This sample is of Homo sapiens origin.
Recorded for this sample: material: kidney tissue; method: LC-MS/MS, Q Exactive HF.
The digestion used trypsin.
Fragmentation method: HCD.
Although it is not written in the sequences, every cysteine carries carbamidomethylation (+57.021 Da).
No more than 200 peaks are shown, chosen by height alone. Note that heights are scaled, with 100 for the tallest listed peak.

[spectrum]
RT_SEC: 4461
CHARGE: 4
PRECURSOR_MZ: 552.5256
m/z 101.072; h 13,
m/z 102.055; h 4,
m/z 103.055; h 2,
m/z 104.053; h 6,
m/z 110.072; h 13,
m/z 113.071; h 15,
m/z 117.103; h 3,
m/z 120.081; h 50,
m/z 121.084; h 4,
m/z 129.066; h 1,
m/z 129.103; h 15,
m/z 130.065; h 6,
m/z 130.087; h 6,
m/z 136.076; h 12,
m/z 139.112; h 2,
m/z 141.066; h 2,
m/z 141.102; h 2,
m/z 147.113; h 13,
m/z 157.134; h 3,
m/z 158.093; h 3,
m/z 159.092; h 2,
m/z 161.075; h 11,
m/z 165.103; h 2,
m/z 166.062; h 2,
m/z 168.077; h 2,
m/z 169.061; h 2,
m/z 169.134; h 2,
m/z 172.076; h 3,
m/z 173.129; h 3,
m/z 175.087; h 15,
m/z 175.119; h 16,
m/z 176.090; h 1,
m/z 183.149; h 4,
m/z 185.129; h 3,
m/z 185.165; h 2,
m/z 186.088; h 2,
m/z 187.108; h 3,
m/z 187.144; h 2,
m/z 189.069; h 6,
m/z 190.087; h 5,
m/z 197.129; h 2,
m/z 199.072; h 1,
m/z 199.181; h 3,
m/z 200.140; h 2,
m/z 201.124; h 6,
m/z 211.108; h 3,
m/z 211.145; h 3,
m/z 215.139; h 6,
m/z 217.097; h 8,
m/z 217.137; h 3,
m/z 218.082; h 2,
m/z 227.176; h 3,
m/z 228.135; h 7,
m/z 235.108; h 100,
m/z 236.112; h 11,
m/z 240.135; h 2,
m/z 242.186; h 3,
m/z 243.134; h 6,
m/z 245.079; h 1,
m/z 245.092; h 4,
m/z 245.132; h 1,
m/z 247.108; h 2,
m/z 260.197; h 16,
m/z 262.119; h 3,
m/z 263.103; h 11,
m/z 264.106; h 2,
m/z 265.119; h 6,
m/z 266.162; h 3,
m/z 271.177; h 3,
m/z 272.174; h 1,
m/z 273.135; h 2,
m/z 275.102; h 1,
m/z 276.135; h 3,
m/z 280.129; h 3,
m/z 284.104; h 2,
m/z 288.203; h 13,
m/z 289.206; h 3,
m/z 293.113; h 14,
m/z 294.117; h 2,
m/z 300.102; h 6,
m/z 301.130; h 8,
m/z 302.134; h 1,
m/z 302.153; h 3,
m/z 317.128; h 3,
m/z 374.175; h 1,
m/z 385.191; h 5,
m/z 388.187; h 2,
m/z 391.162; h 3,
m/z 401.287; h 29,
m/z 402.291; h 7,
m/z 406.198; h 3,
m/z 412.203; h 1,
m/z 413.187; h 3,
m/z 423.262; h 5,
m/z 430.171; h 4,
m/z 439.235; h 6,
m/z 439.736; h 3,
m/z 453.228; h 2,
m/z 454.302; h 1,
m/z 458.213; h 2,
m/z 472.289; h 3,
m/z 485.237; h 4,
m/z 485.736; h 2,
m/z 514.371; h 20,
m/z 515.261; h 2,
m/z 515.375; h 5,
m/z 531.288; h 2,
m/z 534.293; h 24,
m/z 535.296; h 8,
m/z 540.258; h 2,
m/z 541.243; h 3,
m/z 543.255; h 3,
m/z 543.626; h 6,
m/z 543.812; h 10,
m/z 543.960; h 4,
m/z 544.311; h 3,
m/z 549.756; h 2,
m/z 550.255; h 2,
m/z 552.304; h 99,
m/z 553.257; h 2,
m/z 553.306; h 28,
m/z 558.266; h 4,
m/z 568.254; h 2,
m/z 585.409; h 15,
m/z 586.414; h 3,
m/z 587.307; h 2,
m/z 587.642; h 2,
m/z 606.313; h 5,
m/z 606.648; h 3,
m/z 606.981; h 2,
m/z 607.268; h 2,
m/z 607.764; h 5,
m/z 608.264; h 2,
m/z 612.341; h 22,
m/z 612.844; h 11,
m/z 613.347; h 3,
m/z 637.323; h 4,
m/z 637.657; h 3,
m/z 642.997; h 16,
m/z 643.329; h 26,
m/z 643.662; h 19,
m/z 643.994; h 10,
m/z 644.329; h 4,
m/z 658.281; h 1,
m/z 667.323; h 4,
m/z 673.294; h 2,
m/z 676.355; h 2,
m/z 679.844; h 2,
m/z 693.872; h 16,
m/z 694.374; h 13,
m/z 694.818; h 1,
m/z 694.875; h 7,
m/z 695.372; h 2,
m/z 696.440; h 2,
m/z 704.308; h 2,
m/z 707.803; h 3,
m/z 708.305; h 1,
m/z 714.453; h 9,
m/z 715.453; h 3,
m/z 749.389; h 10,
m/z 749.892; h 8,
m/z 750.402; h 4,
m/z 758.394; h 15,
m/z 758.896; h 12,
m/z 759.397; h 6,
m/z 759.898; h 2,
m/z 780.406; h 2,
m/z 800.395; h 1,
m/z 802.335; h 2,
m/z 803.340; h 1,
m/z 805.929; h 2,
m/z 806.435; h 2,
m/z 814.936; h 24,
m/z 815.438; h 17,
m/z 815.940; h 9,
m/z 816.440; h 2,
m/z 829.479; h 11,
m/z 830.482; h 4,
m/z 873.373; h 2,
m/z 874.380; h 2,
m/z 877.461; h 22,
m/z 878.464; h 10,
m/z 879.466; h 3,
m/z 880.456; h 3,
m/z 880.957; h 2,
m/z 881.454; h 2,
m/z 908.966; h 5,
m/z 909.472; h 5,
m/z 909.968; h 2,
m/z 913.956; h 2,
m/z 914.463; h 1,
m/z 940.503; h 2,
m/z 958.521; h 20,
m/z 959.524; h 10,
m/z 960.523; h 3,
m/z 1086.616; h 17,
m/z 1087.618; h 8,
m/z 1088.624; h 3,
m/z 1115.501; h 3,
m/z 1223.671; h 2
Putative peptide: DFQGMLEYHKEDEALLIR (99%)
Intensity explained: 59%
Protein: Unconventional myosin-Vb (MYO5B, Q9ULV0)
Residues: 1465-1482
Protein's organism: Homo sapiens
Precursor neutral mass: 2206.073 Da
Labelled peaks: a2 = 235.108, F immonium = 120.081, y3 = 401.287, y13²⁺ = 814.936, y10²⁺ = 612.341, y4 = 514.371, y8 = 958.521, y13²⁺ M+1 = 815.438, y9 = 1086.616, y1 = 175.119, y11²⁺ = 693.872, y12²⁺ = 758.394, y5 = 585.409, int(EY) = 293.113, Q immonium = 101.072, y11²⁺ M+1 = 694.374, H immonium = 110.072, y2 = 288.203, y12²⁺ M+1 = 758.896, Y immonium = 136.076, y10²⁺ M+1 = 612.844, a2 M+1 = 236.112, b2 = 263.103, int(GM-CO) = 161.075, y7 = 829.479, y12-H2O²⁺ = 749.389, y8 M+1 = 959.524, y9²⁺ = 543.812, y13²⁺ M+2 = 815.940, y6 = 714.453, y9 M+1 = 1087.618, int(YH) = 301.130, y12-H2O²⁺ M+1 = 749.892, y3 M+1 = 402.291, y11²⁺ M+2 = 694.875, int(GM) = 189.069, y12²⁺ M+2 = 759.397, y13³⁺ = 543.626, M immonium = 104.053, int(LE-CO) = 215.139, int(EY-CO) = 265.119, int(LE) = 243.134, y15³⁺ = 606.313, y4 M+1 = 515.375, y15²⁺ = 908.966, y15²⁺ M+1 = 909.472, y13³⁺ M+1 = 543.960, E immonium = 102.055, b4-H2O = 430.171, b2-H2O = 245.092, y7 M+1 = 830.482, F immonium M+1 = 121.084, int(EYHK) = 558.266, y10²⁺ M+2 = 613.347, y6 M+1 = 715.453, y9²⁺ M+1 = 544.311, int(LL-CO) = 199.181, int(HK) = 266.162, y5 M+1 = 586.414, int(AL-CO) = 157.134, int(LEY) = 406.198, b3 = 391.162, y1-NH3 = 158.093, int(ML-CO) = 217.137, y2-NH3 = 271.177, y9 M+2 = 1088.624, int(LL) = 227.176, y14²⁺ = 880.456, y15³⁺ M+1 = 606.648, y2 M+1 = 289.206, int(AL) = 185.129, y8 M+2 = 960.523, int(GML) = 302.153, int(QGM) = 317.128, int(LEYH) = 543.255, int(FQ) = 276.135, y15²⁺ M+2 = 909.968, y14²⁺ M+2 = 881.454, y10 = 1223.671, y14²⁺ M+1 = 880.957, int(QG) = 186.088, y13²⁺ M+3 = 816.440, y6-H2O = 696.440, int(EY) M+1 = 294.117, int(YH-CO) = 273.135, y11²⁺ M+3 = 695.372, y13-H2O²⁺ M+1 = 806.435, y8-H2O = 940.503, y14³⁺ M+1 = 587.642, y14³⁺ = 587.307, y12²⁺ M+3 = 759.898, y13-H2O²⁺ = 805.929, b2 M+1 = 264.106, y15³⁺ M+2 = 606.981, int(LEY-H2O) = 388.187, int(EY-H2O) = 275.102, int(MLE) = 374.175, int(YH) M+1 = 302.134, int(ED) = 245.079, int(ML) = 245.132
Further peaks fit a co-eluting peptide: VQPLVDMFR, 2+, precursor 552.80. Ions: b2 = 228.135, y3 = 453.228, y4 = 568.254, y5 = 667.323, y6 = 780.406, y7 = 877.461